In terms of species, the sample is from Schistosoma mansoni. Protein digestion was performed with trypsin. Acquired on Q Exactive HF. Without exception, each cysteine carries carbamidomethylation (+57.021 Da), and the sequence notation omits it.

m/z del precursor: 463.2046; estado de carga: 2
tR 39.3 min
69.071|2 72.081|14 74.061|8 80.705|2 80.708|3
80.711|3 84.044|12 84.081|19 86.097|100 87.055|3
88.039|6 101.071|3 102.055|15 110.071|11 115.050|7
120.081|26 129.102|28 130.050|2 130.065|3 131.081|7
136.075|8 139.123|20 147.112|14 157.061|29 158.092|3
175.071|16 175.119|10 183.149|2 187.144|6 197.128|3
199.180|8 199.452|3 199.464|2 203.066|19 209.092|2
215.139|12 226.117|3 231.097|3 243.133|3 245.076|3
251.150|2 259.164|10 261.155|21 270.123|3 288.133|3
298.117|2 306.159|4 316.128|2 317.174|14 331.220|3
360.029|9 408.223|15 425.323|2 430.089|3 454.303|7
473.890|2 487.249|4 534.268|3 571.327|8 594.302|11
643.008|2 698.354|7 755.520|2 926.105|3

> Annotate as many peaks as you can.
{"147.112": "y(1) +K", "261.155": "y(2) +N", "408.223": "y(3) +F", "594.302": "y(4) +W", "203.066": "b(2) +SD", "129.102": "y(1)-H2O", "175.071": "a(2)", "84.044": "imm(E-H2O)", "84.081": "imm(K-NH3)", "87.055": "imm(N)", "88.039": "imm(D)", "102.055": "imm(E)", "120.081": "imm(F)"}

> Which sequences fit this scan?
SDEWFNK
Match confidence: 99%
Not ruled out: none in contention

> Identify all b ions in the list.
b2.

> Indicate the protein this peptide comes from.
Glyoxalase domain-containing protein 4 (A0A3Q0KBH1), residues 281 to 287.